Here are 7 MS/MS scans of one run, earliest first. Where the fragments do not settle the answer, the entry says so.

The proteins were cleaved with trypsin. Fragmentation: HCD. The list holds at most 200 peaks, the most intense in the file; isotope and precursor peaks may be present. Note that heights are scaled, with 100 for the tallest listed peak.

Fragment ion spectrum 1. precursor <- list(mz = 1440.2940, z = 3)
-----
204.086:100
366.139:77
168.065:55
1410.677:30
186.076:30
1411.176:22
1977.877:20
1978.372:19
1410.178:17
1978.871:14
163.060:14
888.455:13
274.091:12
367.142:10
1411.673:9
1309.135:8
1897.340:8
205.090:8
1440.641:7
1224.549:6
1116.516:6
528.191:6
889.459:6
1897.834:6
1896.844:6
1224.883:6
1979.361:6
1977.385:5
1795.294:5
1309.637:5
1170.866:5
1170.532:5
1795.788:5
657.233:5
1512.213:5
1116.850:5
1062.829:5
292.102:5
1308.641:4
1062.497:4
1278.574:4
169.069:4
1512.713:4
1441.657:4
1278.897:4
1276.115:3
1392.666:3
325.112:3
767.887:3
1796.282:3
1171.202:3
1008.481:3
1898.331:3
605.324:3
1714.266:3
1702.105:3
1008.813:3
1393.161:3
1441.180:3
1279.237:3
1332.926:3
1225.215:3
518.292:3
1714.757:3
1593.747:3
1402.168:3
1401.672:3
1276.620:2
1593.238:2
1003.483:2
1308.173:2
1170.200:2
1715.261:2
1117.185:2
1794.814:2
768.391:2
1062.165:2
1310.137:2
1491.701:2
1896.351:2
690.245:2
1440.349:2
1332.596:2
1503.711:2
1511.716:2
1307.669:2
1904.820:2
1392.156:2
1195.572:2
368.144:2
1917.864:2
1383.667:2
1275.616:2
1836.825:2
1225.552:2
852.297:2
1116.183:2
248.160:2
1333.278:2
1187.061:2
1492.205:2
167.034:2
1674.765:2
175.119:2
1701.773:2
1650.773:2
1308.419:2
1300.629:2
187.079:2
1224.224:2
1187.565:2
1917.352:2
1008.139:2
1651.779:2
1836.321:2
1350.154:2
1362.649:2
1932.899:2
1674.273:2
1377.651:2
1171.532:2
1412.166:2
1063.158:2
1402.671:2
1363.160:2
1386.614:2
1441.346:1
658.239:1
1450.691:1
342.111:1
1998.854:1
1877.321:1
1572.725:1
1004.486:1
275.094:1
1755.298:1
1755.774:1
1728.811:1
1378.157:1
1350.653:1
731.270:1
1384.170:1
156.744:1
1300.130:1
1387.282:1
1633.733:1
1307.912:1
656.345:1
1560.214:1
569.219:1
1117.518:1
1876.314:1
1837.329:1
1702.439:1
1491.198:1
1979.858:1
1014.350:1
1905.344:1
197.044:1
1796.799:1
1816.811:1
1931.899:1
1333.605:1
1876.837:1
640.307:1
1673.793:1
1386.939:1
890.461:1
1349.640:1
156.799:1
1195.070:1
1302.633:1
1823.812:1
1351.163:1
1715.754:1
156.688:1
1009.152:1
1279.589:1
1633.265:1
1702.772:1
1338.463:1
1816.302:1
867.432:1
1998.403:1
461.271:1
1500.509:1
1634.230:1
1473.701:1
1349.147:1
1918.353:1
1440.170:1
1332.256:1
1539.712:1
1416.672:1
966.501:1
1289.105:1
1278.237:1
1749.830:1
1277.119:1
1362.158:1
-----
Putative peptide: NISSHTNIVFSNGELDPWSGGGVTK with an N-glycan of about 1703 Da, composition not settled
Probability correct: 90%
What each peak is: 168.065: oxonium HexNAc-2H2O | 169.069: oxonium HexNAc-2H2O isotope | 186.076: oxonium HexNAc-H2O | 187.079: oxonium HexNAc-H2O isotope | 204.086: oxonium HexNAc | 205.090: oxonium HexNAc isotope | 248.160: y(2) | 366.139: oxonium HexHexNAc | 367.142: oxonium HexHexNAc isotope | 368.144: oxonium HexHexNAc 2nd isotope | 461.271: y(5) | 518.292: y(6) | 528.191: oxonium Hex2HexNAc | 605.324: y(7) | 640.307: b(6) | 867.432: b(8) | 888.455: y(9) | 889.459: y(9) isotope | 890.461: y(9) 2nd isotope | 1003.483: y(10) | 1004.486: y(10) isotope | 1008.139: Y2+++ | 1008.481: Y2+++ isotope | 1008.813: Y2+++ 2nd isotope | 1009.152: Y2+++ 3rd isotope | 1062.165: Y3+++ | 1062.497: Y3+++ isotope | 1062.829: Y3+++ 2nd isotope | 1063.158: Y3+++ 3rd isotope | 1116.183: Y4+++ | 1116.516: Y4+++ isotope | 1116.850: Y4+++ 2nd isotope | 1117.185: Y4+++ 3rd isotope | 1170.200: Y5+++ | 1170.532: Y5+++ isotope | 1170.866: Y5+++ 2nd isotope | 1171.202: Y5+++ 3rd isotope | 1195.070: y(23)++ | 1195.572: y(23)++ isotope | 1302.633: y(13) | 1308.641: Y0++ | 1309.135: Y0++ isotope | 1309.637: Y0++ 2nd isotope | 1310.137: Y0++ 3rd isotope | 1410.178: Y1++ | 1410.677: Y1++ isotope | 1411.176: Y1++ 2nd isotope | 1411.673: Y1++ 3rd isotope | 1503.711: y(15) | 1511.716: Y2++ | 1512.213: Y2++ isotope | 1512.713: Y2++ 2nd isotope | 1633.733: y(16)-NH3 | 1650.773: y(16) | 1651.779: y(16) isotope | 1728.811: b(16)

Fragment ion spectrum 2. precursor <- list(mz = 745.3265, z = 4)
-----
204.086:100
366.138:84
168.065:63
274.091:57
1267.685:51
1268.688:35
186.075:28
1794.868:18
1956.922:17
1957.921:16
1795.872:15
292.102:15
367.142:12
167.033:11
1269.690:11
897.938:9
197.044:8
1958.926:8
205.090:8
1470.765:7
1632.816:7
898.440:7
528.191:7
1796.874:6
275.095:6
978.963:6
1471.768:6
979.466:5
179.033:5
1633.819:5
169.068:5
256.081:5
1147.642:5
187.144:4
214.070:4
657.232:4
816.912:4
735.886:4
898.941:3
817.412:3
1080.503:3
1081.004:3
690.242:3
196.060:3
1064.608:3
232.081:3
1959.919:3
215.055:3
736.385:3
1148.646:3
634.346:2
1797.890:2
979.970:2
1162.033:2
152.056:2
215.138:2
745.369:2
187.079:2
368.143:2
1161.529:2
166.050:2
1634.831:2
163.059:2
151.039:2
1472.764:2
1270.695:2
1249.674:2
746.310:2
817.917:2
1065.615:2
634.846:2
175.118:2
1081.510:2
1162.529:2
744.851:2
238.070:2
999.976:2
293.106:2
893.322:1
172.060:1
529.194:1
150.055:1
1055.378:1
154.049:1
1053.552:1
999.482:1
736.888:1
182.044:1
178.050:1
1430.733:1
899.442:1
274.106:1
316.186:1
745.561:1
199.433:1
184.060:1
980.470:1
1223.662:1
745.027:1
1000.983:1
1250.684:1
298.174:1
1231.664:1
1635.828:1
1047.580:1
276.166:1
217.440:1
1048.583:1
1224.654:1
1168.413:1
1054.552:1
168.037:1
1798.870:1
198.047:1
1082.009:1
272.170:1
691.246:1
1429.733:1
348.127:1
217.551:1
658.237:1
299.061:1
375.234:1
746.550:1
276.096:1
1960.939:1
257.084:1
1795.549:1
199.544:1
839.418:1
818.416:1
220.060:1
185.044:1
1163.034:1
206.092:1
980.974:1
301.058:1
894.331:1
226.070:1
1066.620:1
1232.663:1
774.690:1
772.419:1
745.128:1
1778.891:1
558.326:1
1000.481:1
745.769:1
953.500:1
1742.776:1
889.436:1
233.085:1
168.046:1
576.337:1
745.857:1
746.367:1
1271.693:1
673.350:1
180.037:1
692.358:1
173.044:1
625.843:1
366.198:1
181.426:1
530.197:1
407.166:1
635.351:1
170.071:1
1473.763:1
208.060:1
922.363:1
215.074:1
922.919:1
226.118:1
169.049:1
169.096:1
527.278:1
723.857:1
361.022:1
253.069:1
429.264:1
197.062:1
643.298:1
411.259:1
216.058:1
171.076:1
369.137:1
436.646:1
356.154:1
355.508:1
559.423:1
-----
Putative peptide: TLTLFN[Glycan:HexNAc4Hex5NeuAc1]VTR
Probability correct: 90%
Residues the ladder does not order: T1-L2, L4-T8
What each peak is: 168.065: oxonium HexNAc-2H2O | 169.068: oxonium HexNAc-2H2O isotope | 170.071: oxonium HexNAc-2H2O 2nd isotope | 175.118: y(1) | 186.075: oxonium HexNAc-H2O | 187.079: oxonium HexNAc-H2O isotope | 187.144: a(2) | 204.086: oxonium HexNAc | 205.090: oxonium HexNAc isotope | 206.092: oxonium HexNAc 2nd isotope | 215.138: b(2) | 274.091: oxonium NeuAc-H2O | 275.095: oxonium NeuAc-H2O isotope | 276.096: oxonium NeuAc-H2O 2nd isotope | 292.102: oxonium NeuAc | 293.106: oxonium NeuAc isotope | 316.186: b(3) | 366.138: oxonium HexHexNAc | 367.142: oxonium HexHexNAc isotope | 368.143: oxonium HexHexNAc 2nd isotope | 528.191: oxonium Hex2HexNAc | 529.194: oxonium Hex2HexNAc isotope | 530.197: oxonium Hex2HexNAc 2nd isotope | 634.346: Y1++ | 634.846: Y1++ isotope | 635.351: Y1++ 2nd isotope | 657.232: oxonium HexHexNAcNeuAc | 658.237: oxonium HexHexNAcNeuAc isotope | 735.886: Y2++ | 736.385: Y2++ isotope | 736.888: Y2++ 2nd isotope | 816.912: Y3++ | 817.412: Y3++ isotope | 817.917: Y3++ 2nd isotope | 818.416: Y3++ 3rd isotope | 897.938: Y4++ | 898.440: Y4++ isotope | 898.941: Y4++ 2nd isotope | 899.442: Y4++ 3rd isotope | 978.963: Y5++ | 979.466: Y5++ isotope | 979.970: Y5++ 2nd isotope | 980.470: Y5++ 3rd isotope | 1064.608: Y0 | 1065.615: Y0 isotope | 1066.620: Y0 2nd isotope | 1267.685: Y1 | 1268.688: Y1 isotope | 1269.690: Y1 2nd isotope | 1270.695: Y1 3rd isotope | 1470.765: Y2 | 1471.768: Y2 isotope | 1472.764: Y2 2nd isotope | 1473.763: Y2 3rd isotope | 1632.816: Y3 | 1633.819: Y3 isotope | 1634.831: Y3 2nd isotope | 1635.828: Y3 3rd isotope | 1794.868: Y4 | 1795.872: Y4 isotope | 1796.874: Y4 2nd isotope | 1797.890: Y4 3rd isotope | 1956.922: Y5 | 1957.921: Y5 isotope | 1958.926: Y5 2nd isotope | 1959.919: Y5 3rd isotope

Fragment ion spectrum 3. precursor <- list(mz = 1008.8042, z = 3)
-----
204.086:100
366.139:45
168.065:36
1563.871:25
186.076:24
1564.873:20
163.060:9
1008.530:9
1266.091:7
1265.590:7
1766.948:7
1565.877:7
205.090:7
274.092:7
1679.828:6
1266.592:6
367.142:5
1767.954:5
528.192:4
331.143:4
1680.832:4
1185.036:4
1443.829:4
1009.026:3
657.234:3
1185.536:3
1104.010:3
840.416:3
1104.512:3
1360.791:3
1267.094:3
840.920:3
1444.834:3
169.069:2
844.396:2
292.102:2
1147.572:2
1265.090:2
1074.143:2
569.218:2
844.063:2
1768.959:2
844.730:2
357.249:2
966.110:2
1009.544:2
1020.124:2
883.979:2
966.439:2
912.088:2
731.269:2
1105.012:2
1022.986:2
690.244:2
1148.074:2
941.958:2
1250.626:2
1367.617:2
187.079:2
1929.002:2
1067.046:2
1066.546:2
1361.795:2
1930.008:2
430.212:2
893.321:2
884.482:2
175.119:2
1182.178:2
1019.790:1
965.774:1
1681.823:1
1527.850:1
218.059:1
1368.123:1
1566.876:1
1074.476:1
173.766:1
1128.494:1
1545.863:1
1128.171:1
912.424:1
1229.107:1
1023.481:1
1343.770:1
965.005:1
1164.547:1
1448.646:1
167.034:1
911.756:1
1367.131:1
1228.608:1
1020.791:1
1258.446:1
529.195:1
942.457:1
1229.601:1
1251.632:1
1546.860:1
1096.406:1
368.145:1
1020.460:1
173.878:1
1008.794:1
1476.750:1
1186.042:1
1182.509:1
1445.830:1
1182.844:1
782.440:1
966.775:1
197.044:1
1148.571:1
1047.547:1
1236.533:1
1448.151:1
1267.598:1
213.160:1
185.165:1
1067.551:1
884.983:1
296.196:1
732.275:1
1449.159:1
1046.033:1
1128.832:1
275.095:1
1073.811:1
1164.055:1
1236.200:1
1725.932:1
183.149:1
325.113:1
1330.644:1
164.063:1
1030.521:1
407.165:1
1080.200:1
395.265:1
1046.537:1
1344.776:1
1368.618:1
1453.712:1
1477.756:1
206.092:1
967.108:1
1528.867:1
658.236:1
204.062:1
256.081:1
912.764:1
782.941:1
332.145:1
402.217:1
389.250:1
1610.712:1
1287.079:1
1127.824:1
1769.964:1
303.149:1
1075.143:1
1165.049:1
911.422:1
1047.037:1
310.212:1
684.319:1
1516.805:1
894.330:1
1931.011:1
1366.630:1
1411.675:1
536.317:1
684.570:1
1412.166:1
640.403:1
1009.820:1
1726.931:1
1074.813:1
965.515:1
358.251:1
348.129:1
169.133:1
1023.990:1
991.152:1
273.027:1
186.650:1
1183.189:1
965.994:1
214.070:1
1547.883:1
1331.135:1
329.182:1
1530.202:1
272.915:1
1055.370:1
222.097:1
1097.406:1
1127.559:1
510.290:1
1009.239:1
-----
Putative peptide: no confident match

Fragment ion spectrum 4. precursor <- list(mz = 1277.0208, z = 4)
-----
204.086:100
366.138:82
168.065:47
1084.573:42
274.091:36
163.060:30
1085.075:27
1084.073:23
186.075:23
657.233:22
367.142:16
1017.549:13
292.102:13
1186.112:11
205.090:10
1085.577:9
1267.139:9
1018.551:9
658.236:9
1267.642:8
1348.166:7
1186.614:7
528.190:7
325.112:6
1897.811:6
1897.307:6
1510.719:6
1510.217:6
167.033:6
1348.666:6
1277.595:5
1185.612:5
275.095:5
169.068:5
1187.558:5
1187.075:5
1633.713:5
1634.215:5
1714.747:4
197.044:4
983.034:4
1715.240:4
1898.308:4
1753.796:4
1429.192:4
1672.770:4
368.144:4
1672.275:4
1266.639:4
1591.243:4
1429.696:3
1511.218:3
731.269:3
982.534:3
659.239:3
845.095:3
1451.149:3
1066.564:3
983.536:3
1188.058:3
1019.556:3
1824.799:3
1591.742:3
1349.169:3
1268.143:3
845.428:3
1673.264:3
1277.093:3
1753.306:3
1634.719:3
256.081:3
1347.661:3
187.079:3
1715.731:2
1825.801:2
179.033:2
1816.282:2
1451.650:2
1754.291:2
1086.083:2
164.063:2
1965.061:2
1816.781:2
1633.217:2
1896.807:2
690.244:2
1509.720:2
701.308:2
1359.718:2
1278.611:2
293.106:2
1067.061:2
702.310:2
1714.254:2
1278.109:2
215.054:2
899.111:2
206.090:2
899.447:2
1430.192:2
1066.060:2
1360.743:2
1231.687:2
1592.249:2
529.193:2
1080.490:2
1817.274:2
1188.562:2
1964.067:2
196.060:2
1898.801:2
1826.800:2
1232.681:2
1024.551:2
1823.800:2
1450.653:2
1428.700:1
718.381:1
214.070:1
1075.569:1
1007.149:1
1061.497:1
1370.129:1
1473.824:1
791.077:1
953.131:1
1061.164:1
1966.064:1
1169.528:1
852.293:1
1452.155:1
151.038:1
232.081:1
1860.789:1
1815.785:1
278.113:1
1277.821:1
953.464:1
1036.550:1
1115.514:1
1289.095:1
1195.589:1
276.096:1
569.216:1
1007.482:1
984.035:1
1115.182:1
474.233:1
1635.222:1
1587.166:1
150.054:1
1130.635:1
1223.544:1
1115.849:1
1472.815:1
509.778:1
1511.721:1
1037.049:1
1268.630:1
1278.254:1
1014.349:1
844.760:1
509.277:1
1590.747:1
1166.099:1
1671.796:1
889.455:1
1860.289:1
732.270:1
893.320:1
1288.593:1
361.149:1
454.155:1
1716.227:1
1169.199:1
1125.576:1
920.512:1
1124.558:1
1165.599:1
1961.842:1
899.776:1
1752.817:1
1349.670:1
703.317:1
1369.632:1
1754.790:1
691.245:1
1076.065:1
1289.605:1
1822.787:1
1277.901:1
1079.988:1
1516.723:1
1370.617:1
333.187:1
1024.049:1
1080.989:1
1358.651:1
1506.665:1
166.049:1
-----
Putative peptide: no confident match

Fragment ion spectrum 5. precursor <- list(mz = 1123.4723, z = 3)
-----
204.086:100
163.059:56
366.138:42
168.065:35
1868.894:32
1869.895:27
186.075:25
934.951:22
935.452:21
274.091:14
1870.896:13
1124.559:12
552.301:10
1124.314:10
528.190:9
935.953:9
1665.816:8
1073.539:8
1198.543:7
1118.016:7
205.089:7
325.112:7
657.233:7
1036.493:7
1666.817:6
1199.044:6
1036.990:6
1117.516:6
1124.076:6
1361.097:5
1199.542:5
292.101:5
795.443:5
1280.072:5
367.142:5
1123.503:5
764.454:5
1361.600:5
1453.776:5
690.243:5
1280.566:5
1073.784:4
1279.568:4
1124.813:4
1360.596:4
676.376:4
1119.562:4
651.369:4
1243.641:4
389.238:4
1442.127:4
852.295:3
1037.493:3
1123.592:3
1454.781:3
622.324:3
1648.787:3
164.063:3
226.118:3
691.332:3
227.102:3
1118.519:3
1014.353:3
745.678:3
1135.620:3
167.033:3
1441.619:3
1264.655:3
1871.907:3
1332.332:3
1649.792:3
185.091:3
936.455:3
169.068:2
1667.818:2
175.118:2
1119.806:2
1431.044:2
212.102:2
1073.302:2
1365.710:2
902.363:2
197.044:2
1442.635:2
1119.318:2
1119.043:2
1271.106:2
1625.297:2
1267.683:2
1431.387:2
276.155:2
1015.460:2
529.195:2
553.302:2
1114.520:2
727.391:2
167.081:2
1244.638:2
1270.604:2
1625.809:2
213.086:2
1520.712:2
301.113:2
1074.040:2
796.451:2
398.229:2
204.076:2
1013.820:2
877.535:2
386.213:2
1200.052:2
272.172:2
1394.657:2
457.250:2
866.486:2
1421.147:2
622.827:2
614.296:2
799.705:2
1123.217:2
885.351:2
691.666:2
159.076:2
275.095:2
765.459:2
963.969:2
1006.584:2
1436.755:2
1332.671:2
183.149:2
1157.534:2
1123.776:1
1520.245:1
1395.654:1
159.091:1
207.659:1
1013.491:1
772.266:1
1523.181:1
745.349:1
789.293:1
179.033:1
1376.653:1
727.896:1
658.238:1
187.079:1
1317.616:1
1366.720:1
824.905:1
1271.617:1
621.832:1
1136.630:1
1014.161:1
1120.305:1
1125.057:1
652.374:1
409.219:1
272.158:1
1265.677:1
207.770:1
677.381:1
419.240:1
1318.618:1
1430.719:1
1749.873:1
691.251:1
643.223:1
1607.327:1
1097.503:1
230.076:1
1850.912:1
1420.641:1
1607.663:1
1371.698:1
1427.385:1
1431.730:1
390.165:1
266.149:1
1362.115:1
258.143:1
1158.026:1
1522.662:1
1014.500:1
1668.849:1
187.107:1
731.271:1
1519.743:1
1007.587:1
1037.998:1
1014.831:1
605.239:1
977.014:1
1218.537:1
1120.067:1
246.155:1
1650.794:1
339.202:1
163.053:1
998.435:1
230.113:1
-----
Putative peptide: DNATEEEILVYLEK carrying about 1703 Da of N-glycan of unsettled composition
Probability correct: 90%
What each peak is: 168.065: oxonium HexNAc-2H2O | 169.068: oxonium HexNAc-2H2O isotope | 186.075: oxonium HexNAc-H2O | 187.079: oxonium HexNAc-H2O isotope | 204.086: oxonium HexNAc | 205.089: oxonium HexNAc isotope | 258.143: y(2)-H2O | 276.155: y(2) | 301.113: b(3) | 366.138: oxonium HexHexNAc | 367.142: oxonium HexHexNAc isotope | 389.238: y(3) | 528.190: oxonium Hex2HexNAc | 529.195: oxonium Hex2HexNAc isotope | 552.301: y(4) | 553.302: y(4) isotope | 643.223: b(6)-NH3 | 651.369: y(5) | 652.374: y(5) isotope | 691.332: Y2+++ | 691.666: Y2+++ isotope | 745.349: Y3+++ | 745.678: Y3+++ isotope | 764.454: y(6) | 765.459: y(6) isotope | 772.266: b(7)-NH3 | 789.293: b(7) | 877.535: y(7) | 885.351: b(8)-NH3 | 902.363: b(8) | 934.951: Y1++ | 935.452: Y1++ isotope | 935.953: Y1++ 2nd isotope | 936.455: Y1++ 3rd isotope | 1006.584: y(8) | 1007.587: y(8) isotope | 1015.460: b(9) | 1036.493: Y2++ | 1036.990: Y2++ isotope | 1037.493: Y2++ 2nd isotope | 1037.998: Y2++ 3rd isotope | 1114.520: b(10) | 1117.516: Y3++ | 1118.016: Y3++ isotope | 1118.519: Y3++ 2nd isotope | 1135.620: y(9) | 1136.630: y(9) isotope | 1198.543: Y4++ | 1199.044: Y4++ isotope | 1199.542: Y4++ 2nd isotope | 1200.052: Y4++ 3rd isotope | 1264.655: y(10) | 1279.568: Y5++ | 1280.072: Y5++ isotope | 1280.566: Y5++ 2nd isotope | 1365.710: y(11) | 1366.720: y(11) isotope | 1436.755: y(12) | 1665.816: Y0 | 1666.817: Y0 isotope | 1667.818: Y0 2nd isotope | 1868.894: Y1 | 1869.895: Y1 isotope | 1870.896: Y1 2nd isotope | 1871.907: Y1 3rd isotope

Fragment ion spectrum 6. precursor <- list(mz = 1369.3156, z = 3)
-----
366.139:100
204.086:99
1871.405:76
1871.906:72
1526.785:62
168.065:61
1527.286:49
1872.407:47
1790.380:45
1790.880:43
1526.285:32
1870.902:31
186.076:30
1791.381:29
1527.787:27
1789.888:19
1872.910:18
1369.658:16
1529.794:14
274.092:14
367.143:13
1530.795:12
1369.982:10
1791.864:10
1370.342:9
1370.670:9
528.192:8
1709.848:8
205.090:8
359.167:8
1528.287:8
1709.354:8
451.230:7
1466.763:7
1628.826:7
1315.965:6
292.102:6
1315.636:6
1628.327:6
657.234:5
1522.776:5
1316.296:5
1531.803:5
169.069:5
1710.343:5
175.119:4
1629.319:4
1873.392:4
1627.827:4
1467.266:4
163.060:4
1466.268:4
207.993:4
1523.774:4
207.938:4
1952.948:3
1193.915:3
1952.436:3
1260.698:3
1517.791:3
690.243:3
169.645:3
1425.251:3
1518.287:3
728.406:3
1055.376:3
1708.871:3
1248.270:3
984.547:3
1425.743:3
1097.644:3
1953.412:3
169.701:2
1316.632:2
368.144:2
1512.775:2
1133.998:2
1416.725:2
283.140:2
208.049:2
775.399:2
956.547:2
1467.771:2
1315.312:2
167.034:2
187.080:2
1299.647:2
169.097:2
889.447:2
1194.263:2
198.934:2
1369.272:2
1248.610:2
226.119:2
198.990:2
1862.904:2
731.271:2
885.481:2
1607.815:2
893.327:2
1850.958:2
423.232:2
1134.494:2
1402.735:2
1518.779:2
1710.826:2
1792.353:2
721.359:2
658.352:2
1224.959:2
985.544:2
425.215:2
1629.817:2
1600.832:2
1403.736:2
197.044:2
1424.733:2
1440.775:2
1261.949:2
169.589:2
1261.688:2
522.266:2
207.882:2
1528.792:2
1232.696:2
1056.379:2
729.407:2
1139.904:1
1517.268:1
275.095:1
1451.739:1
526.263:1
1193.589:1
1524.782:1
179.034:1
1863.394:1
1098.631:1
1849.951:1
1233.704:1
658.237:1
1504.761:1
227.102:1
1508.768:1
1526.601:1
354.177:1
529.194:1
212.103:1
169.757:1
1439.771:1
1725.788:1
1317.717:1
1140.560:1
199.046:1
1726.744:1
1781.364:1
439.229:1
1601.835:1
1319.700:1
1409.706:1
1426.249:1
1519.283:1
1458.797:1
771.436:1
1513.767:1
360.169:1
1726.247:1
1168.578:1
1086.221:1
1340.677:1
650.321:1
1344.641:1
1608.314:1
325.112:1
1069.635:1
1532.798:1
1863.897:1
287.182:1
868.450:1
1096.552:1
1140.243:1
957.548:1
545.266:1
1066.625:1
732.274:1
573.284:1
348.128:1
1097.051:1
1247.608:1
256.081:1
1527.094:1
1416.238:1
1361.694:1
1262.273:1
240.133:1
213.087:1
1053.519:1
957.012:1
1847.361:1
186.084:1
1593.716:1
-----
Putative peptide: RSDSVILNVLYGPDAPTISPLNTSYR carrying about 1257 Da of N-glycan of unsettled composition
Probability correct: 90%
What each peak is: 168.065: oxonium HexNAc-2H2O | 169.069: oxonium HexNAc-2H2O isotope | 169.097: internal-AP | 175.119: y(1) | 186.076: oxonium HexNAc-H2O | 187.080: oxonium HexNAc-H2O isotope | 204.086: oxonium HexNAc | 205.090: oxonium HexNAc isotope | 213.087: internal-PD | 359.167: b(3) | 360.169: b(3) isotope | 366.139: oxonium HexHexNAc | 367.143: oxonium HexHexNAc isotope | 368.144: oxonium HexHexNAc 2nd isotope | 425.215: y(3) | 526.263: y(4) | 528.192: oxonium Hex2HexNAc | 529.194: oxonium Hex2HexNAc isotope | 658.352: b(6) | 771.436: b(7) | 885.481: b(8) | 956.547: a(9) | 957.548: a(9) isotope | 984.547: b(9) | 985.544: b(9) isotope | 1193.589: Y4+++ | 1193.915: Y4+++ isotope | 1232.696: a(11) | 1233.704: a(11) isotope | 1260.698: b(11) | 1317.717: b(12) | 1319.700: y(12) | 1416.725: y(13)-H2O | 1512.775: b(14)-NH3 | 1513.767: b(14)-NH3 isotope | 1526.285: Y1++ | 1526.785: Y1++ isotope | 1527.286: Y1++ 2nd isotope | 1527.787: Y1++ 3rd isotope | 1529.794: b(14) | 1530.795: b(14) isotope | 1531.803: b(14) 2nd isotope | 1532.798: b(14) 3rd isotope | 1600.832: b(15) | 1601.835: b(15) isotope | 1627.827: Y2++ | 1628.327: Y2++ isotope | 1628.826: Y2++ 2nd isotope | 1629.319: Y2++ 3rd isotope | 1789.888: Y4++ | 1790.380: Y4++ isotope | 1790.880: Y4++ 2nd isotope | 1791.381: Y4++ 3rd isotope | 1870.902: Y5++ | 1871.405: Y5++ isotope | 1871.906: Y5++ 2nd isotope | 1872.407: Y5++ 3rd isotope

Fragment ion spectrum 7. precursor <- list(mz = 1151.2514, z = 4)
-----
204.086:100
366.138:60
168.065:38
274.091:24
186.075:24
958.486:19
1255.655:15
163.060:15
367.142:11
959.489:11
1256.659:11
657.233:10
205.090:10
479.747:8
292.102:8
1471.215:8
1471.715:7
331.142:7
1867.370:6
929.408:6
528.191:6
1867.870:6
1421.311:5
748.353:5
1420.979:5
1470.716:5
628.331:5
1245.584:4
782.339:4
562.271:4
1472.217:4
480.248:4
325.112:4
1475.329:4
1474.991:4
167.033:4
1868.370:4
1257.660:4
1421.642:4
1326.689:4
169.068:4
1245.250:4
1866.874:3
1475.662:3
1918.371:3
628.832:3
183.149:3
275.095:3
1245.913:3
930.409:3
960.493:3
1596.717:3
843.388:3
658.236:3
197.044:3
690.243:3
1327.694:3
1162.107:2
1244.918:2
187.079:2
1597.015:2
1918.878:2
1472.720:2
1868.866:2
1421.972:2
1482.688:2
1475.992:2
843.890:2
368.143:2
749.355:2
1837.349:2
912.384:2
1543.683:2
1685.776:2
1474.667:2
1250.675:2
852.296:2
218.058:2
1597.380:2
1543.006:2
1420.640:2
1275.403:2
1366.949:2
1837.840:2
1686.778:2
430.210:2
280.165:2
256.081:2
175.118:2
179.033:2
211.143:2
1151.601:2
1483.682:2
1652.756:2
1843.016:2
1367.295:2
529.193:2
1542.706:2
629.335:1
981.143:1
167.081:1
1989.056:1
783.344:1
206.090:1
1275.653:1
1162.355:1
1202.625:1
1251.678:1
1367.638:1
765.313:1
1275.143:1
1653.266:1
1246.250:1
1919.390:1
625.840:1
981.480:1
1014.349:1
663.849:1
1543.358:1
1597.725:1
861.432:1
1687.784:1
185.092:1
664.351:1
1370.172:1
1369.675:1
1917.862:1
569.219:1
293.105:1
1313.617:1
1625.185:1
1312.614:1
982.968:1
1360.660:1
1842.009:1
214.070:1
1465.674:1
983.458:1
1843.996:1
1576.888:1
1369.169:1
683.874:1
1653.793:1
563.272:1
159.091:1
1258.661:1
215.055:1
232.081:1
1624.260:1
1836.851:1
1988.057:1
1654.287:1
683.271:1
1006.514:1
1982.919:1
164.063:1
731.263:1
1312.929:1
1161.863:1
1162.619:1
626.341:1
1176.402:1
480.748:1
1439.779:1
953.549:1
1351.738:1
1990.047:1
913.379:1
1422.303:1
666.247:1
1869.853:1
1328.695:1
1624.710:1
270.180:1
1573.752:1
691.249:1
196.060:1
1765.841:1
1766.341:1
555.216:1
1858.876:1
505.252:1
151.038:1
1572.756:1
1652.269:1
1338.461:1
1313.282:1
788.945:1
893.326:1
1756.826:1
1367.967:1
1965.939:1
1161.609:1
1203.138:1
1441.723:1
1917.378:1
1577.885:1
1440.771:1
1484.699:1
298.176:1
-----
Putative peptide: NPNNDQVFPNGTLAPSIPIWGGSWR carrying about 1865 Da of N-glycan of unsettled composition
Probability correct: 90%
What each peak is: 159.091: imm(W) | 167.081: internal-PS-H2O | 168.065: oxonium HexNAc-2H2O | 169.068: oxonium HexNAc-2H2O isotope | 175.118: y(1) | 183.149: internal-IP-CO | 185.092: internal-PS | 186.075: oxonium HexNAc-H2O | 187.079: oxonium HexNAc-H2O isotope | 204.086: oxonium HexNAc | 205.090: oxonium HexNAc isotope | 206.090: oxonium HexNAc 2nd isotope | 211.143: internal-IP | 280.165: internal-PSI-H2O | 298.176: internal-PSI | 366.138: oxonium HexHexNAc | 367.142: oxonium HexHexNAc isotope | 368.143: oxonium HexHexNAc 2nd isotope | 479.747: y(8)++ | 480.248: y(8)++ isotope | 480.748: y(8)++ 2nd isotope | 528.191: oxonium Hex2HexNAc | 529.193: oxonium Hex2HexNAc isotope | 562.271: y(5) | 563.272: y(5) isotope | 628.331: y(11)++ | 628.832: y(11)++ isotope | 629.335: y(11)++ 2nd isotope | 663.849: y(12)++ | 664.351: y(12)++ isotope | 683.271: b(6) | 748.353: y(6) | 749.355: y(6) isotope | 765.313: b(7)-NH3 | 782.339: b(7) | 783.344: b(7) isotope | 861.432: y(7) | 912.384: b(8)-NH3 | 929.408: b(8) | 930.409: b(8) isotope | 958.486: y(8) | 959.489: y(8) isotope | 960.493: y(8) 2nd isotope | 1255.655: y(11) | 1256.659: y(11) isotope | 1257.660: y(11) 2nd isotope | 1258.661: y(11) 3rd isotope | 1326.689: y(12) | 1327.694: y(12) isotope | 1328.695: y(12) 2nd isotope | 1369.169: Y0++ | 1369.675: Y0++ isotope | 1370.172: Y0++ 2nd isotope | 1465.674: b(14)-NH3 | 1470.716: Y1++ | 1471.215: Y1++ isotope | 1471.715: Y1++ 2nd isotope | 1472.217: Y1++ 3rd isotope | 1482.688: b(14) | 1483.682: b(14) isotope